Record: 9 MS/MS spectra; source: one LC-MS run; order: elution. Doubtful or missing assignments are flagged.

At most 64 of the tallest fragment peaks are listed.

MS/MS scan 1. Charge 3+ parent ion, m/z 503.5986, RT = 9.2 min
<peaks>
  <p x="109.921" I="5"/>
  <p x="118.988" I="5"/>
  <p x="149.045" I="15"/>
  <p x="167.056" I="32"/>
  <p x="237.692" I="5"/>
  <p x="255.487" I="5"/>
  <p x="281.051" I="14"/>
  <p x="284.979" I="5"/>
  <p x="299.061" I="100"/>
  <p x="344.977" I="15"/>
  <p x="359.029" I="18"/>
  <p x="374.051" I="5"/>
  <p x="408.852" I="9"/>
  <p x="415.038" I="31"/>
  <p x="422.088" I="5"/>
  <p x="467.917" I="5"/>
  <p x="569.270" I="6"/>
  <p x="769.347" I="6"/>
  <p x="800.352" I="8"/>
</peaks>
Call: RSSPAEGDPTVHKK, probability 0.60
Ions assigned: 800.352 -> b8

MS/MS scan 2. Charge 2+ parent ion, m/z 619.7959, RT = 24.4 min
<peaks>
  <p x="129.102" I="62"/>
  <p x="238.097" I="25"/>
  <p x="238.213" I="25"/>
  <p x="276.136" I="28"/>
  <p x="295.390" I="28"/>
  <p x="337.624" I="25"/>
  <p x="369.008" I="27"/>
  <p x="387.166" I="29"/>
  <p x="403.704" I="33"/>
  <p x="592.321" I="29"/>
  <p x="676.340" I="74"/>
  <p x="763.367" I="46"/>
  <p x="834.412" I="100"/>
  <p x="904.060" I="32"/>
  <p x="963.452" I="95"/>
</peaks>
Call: M[+15.9949]KEASPEQFR, probability 0.90
Modifications: oxidation on M1
Calculated mass: 1237.5761 Da
Protein: Metal-dependent carboxypeptidase (BATR1942_08895, A0ABN3ZD92)
Ions assigned: 834.412 -> y7 | 963.452 -> y8 | 676.340 -> y5 | 763.367 -> y6 | 387.166 -> b3-H2O | 276.136 -> b2

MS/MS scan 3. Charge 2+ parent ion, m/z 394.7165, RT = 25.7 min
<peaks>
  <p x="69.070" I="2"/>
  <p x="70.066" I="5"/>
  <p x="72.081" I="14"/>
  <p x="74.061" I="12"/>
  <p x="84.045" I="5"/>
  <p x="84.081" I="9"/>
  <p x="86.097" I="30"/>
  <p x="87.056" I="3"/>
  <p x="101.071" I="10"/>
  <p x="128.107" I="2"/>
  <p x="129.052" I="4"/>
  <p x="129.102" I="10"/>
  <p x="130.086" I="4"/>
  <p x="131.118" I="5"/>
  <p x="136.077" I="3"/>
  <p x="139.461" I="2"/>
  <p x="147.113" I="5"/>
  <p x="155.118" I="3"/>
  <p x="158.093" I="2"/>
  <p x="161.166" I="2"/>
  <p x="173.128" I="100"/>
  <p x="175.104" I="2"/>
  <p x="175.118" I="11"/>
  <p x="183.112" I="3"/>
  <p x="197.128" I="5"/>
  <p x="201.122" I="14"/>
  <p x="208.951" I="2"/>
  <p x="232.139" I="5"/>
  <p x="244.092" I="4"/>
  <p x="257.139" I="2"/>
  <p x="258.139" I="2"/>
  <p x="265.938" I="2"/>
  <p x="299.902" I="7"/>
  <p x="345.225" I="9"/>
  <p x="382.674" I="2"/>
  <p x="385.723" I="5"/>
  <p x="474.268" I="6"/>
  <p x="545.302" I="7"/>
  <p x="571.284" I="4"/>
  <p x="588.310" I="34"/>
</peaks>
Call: TVNELGR, probability 0.99
Modifications: none
Calculated mass: 787.4188 Da
Protein: Short chain dehydrogenase (BATR1942_20815, A0ABN3ZJG4)
Ions assigned: 173.128 -> a2 | 588.310 -> y5 | 86.097 -> imm. L/I | 201.122 -> b2 | 72.081 -> imm. V | 74.061 -> a1 | 175.118 -> y1 | 345.225 -> y3 | 474.268 -> y4 | 232.139 -> y2 | 84.045 -> imm. E-H2O | 244.092 -> int. NE | 571.284 -> y5-NH3 | 87.056 -> imm. N | 183.112 -> b2-H2O | 158.093 -> y1-NH3

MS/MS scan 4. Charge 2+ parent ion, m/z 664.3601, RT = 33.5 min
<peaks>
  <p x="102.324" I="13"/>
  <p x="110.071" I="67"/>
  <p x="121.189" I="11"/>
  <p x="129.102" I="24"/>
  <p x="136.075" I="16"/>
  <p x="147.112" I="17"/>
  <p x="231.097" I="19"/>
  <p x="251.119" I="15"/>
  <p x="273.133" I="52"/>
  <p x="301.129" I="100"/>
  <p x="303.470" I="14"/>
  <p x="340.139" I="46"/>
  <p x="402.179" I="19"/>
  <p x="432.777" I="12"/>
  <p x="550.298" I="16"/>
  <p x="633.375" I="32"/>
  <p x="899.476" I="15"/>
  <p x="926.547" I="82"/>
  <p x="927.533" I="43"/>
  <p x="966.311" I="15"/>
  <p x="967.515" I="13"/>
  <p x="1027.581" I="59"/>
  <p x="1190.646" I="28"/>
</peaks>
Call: HYTPEQLVGRK, probability 0.90
Modifications: none
Calculated mass: 1326.7044 Da
Protein: Methionine--tRNA ligase (metG, A0ABM5M3D2)
Ions assigned: 301.129 -> b2 | 926.547 -> y8 | 110.071 -> imm. H | 1027.581 -> y9 | 273.133 -> a2 | 1190.646 -> y10 | 129.102 -> y1-H2O | 402.179 -> b3 | 147.112 -> y1 | 136.075 -> imm. Y

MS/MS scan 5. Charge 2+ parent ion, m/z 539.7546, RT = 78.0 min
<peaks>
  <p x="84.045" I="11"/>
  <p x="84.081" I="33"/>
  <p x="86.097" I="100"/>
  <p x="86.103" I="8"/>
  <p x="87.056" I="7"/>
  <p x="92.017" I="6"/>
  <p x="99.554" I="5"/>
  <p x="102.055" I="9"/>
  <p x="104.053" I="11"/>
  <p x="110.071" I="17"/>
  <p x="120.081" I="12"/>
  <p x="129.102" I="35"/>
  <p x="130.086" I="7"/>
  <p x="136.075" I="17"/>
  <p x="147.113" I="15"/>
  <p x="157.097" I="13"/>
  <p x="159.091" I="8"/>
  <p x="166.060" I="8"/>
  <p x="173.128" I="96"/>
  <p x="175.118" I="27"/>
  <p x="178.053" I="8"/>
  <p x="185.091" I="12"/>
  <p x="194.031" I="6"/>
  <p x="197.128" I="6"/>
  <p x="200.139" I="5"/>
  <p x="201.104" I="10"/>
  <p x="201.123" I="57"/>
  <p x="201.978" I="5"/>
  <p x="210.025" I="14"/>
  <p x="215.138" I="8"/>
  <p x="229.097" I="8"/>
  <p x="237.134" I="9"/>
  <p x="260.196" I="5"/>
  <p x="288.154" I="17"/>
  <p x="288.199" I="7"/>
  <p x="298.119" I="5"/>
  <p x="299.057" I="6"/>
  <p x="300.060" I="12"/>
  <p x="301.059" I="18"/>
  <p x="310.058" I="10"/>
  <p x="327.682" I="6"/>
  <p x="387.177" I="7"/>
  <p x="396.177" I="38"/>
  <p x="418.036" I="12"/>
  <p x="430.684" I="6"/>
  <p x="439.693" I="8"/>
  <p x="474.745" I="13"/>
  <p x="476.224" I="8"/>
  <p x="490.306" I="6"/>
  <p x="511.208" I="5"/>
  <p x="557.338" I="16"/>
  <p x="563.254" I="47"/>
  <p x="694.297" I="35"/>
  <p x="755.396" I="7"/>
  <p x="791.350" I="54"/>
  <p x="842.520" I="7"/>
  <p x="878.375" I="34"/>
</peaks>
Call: SLSPMSWDR, probability 0.99
Modifications: none
Calculated mass: 1077.4913 Da
Protein: Squalene-hopene cyclase (BATR1942_08330, A0ABM5LXG9)
Ions assigned: 86.097 -> imm. L/I | 173.128 -> a2 | 201.123 -> b2 | 791.350 -> y6 | 563.254 -> y4 | 396.177 -> y6^2 | 694.297 -> y5 | 878.375 -> y7 | 175.118 -> y1 | 288.154 -> b3 | 157.097 -> int. SP-CO | 185.091 -> int. SP | 104.053 -> imm. M | 201.104 -> int. PM-CO | 439.693 -> y7^2 | 159.091 -> imm. W | 229.097 -> int. PM | 476.224 -> y3 | 430.684 -> y7-H2O^2

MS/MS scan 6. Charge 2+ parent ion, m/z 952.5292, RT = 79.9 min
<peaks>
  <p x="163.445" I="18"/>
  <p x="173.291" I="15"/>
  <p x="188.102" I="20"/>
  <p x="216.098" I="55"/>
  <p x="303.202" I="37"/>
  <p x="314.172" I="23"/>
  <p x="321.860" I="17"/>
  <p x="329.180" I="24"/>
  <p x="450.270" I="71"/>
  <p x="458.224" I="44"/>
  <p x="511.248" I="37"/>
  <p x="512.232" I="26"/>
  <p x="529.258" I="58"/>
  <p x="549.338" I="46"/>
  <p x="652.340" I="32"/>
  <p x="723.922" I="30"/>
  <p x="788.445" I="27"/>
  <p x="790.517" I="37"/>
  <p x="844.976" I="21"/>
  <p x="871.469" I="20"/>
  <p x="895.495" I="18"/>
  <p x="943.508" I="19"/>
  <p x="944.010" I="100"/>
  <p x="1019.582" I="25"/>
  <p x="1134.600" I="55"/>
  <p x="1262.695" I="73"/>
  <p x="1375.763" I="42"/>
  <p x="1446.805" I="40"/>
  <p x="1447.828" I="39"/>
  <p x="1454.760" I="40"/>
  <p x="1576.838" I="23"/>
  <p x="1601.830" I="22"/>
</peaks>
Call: NTLEAIKDNDKIVFGVK, probability 0.99
Modifications: none
Calculated mass: 1903.0415 Da
Protein: Glutamine ABC transporter (Glutamine-binding lipoprotein) (BATR1942_11435, A0ABM5LZH1)
Ions assigned: 944.010 -> p-NH3^2 | 1262.695 -> y11 | 450.270 -> y4 | 529.258 -> b5 | 1134.600 -> y10 | 216.098 -> b2 | 549.338 -> y5 | 458.224 -> b4 | 1375.763 -> y12 | 1454.760 -> b13 | 1446.805 -> y13 | 303.202 -> y3 | 511.248 -> b5-H2O | 790.517 -> y7 | 723.922 -> y13^2 | 788.445 -> y14^2 | 512.232 -> b5-NH3 | 1019.582 -> y9 | 329.180 -> b3 | 314.172 -> int. LEA | 1601.830 -> b14 | 844.976 -> y15^2 | 188.102 -> a2 | 943.508 -> p-H2O^2 | 895.495 -> y16^2

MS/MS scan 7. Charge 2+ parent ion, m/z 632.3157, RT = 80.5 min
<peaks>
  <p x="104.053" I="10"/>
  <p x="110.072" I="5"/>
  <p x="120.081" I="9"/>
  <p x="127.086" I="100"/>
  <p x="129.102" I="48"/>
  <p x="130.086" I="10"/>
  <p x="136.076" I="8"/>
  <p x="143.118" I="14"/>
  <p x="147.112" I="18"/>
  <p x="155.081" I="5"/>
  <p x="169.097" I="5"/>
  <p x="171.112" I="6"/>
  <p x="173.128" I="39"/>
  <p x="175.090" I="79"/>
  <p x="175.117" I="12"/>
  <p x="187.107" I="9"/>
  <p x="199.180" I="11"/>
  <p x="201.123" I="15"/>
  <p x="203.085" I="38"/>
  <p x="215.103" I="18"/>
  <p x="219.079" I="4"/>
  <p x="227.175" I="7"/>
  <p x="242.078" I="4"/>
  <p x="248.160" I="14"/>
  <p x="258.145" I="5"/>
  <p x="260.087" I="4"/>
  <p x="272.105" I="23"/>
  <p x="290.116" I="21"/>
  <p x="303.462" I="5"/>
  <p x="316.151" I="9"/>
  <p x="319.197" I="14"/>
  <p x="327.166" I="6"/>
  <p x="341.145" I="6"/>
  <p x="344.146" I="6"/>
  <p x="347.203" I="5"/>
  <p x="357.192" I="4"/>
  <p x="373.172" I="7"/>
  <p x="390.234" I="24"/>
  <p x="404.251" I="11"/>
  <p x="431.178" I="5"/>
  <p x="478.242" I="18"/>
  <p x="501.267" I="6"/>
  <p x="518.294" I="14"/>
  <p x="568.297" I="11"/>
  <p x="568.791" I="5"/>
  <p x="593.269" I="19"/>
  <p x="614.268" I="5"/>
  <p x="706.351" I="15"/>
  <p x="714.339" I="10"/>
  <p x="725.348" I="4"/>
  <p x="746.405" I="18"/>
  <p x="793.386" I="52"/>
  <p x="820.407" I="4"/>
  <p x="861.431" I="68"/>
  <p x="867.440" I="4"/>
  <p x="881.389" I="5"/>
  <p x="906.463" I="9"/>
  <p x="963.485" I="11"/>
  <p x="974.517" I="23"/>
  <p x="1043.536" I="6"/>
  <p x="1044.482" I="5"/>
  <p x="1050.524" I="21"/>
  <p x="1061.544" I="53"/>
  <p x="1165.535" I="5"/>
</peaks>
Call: AMSLDDLQAATK, probability 0.99
Modifications: none
Calculated mass: 1262.6177 Da
Protein: HTH cro/C1-type domain-containing protein (BATR1942_06255, A0ABM5LWZ9)
Ions assigned: 175.090 -> a2 | 861.431 -> y8 | 1061.544 -> y10 | 129.102 -> y1-H2O | 173.128 -> int. SL-CO | 203.085 -> b2 | 390.234 -> y4 | 974.517 -> y9 | 272.105 -> b3-H2O | 290.116 -> b3 | 746.405 -> y7 | 147.112 -> y1 | 201.123 -> int. SL | 518.294 -> y5 | 319.197 -> y3 | 248.160 -> y2 | 104.053 -> imm. M | 130.086 -> y1-NH3 | 316.151 -> int. SLD | 501.267 -> y5-NH3 | 344.146 -> int. LDD | 1043.536 -> y10-H2O | 431.178 -> int. SLDD | 219.079 -> int. MS

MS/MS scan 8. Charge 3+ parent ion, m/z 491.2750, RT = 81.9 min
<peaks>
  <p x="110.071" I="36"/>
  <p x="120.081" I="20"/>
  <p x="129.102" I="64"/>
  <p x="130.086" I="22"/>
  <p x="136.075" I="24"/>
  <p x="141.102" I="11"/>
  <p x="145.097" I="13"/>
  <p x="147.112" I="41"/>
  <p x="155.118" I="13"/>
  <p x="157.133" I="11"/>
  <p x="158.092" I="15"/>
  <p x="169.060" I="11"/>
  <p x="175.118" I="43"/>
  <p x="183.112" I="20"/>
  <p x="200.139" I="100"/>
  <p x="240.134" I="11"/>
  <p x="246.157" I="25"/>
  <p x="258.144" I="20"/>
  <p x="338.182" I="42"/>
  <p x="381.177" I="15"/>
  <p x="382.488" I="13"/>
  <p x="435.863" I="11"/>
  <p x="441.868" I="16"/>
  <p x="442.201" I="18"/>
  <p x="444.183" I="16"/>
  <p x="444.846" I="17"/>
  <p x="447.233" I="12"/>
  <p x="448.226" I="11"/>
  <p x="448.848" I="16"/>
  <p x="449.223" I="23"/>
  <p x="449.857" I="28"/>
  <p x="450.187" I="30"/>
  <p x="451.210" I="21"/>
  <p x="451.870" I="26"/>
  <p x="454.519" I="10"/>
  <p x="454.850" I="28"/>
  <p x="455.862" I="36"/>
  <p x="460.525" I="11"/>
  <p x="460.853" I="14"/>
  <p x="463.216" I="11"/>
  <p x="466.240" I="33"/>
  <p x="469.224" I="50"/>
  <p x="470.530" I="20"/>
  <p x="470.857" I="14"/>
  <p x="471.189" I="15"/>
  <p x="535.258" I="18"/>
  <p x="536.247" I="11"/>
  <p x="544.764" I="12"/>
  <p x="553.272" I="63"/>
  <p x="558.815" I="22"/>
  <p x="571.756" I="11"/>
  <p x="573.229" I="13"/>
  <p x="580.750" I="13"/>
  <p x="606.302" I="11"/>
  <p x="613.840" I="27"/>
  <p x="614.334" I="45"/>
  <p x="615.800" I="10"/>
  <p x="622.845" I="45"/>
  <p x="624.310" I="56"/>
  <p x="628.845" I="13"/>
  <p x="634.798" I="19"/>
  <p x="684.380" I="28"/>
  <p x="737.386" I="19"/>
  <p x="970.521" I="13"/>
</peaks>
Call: NIQTIVREELEK, probability 0.90
Modifications: none
Calculated mass: 1470.8042 Da
Protein: Proline--tRNA ligase (proS, A0ABN3Z888)
Ions assigned: 200.139 -> a2 | 129.102 -> y1-H2O | 622.845 -> y10^2 | 614.334 -> y10-NH3^2 | 338.182 -> b3-H2O | 147.112 -> y1 | 613.840 -> y10-H2O^2 | 558.815 -> y9^2 | 130.086 -> y1-NH3 | 258.144 -> y2-H2O

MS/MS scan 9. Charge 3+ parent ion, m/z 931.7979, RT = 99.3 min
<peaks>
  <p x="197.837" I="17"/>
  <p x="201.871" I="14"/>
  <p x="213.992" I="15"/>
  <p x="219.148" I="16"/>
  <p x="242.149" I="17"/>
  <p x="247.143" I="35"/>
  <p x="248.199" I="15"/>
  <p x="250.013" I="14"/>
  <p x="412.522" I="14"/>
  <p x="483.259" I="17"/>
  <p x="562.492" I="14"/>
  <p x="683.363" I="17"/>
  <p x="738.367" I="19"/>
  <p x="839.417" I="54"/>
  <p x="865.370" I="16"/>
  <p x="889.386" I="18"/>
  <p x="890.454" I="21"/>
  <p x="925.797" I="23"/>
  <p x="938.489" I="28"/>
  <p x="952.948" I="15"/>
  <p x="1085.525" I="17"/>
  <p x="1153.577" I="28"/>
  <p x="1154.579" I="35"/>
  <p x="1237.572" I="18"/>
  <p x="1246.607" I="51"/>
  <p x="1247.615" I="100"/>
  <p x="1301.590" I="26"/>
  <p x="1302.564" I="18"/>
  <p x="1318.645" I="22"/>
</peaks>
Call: VFIQKDRYDEVVSEM[+15.9949]VTYAESLR, probability 0.90
Modifications: oxidation on M15
Calculated mass: 2792.3691 Da
Protein: Aldehyde dehydrogenase (BATR1942_08325, A0ABM5LXD2)
Ions assigned: 839.417 -> y7 | 247.143 -> b2 | 938.489 -> y8 | 1301.590 -> y11 | 925.797 -> p-H2O^3 | 738.367 -> y6 | 1085.525 -> y9 | 219.148 -> a2

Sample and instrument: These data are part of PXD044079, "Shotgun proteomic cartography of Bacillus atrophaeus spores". Source species: Bacillus atrophaeus ATCC 9372. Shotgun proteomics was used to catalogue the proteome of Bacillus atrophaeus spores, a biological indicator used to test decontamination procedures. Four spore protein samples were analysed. The sample: strain: ATCC 9372; material: spores; extract: SDS-PAGE single band, trypsin digest. Digested with trypsin. Acquisition was done on Q Exactive HF.